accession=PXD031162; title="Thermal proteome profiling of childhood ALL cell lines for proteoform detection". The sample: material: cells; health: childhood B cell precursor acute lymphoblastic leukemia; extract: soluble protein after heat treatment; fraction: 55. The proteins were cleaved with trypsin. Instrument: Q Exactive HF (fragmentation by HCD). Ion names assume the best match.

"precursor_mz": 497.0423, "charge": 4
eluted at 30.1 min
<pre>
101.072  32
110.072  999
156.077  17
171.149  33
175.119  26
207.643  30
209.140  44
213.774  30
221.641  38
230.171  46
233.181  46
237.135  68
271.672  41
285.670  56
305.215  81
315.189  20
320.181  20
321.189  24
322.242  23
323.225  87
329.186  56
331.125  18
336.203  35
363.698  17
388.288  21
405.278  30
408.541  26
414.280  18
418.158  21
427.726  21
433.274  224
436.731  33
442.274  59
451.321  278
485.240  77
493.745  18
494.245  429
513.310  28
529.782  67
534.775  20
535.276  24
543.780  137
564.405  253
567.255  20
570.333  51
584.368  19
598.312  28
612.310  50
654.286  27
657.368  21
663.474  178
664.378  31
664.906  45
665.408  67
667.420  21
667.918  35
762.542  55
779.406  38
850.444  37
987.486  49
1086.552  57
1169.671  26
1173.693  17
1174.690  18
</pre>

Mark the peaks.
[(101.07, "imm(Q)"), (110.07, "imm(H)"), (209.14, "int(VH-CO)"), (237.14, "int(VH)"), (285.67, "b2++"), (305.22, "tag ion"), (320.18, "b3-H2O++"), (329.19, "b3++"), (331.13, "int(SQD)"), (336.20, "int(VHV)"), (363.70, "b4-H2O++"), (405.28, "a1"), (408.54, "b8+++"), (418.16, "int(SSQD)"), (427.73, "b5-H2O++"), (433.27, "b1"), (436.73, "b5++"), (451.32, "y1"), (485.24, "b6-H2O++"), (494.25, "b6++"), (534.78, "b7-H2O++"), (535.28, "b7-H2O++ 13C"), (543.78, "b7++"), (564.41, "y2"), (570.33, "b2"), (612.31, "b8++"), (657.37, "b3"), (663.47, "y3"), (762.54, "y4"), (987.49, "b6"), (1086.55, "b7")]

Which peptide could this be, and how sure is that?
(tmtpro)-QHSSQDVHVVLK(tmtpro)
Reliability: near certain
Other contenders: n/a

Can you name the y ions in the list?
y1, y2, y3 and y4.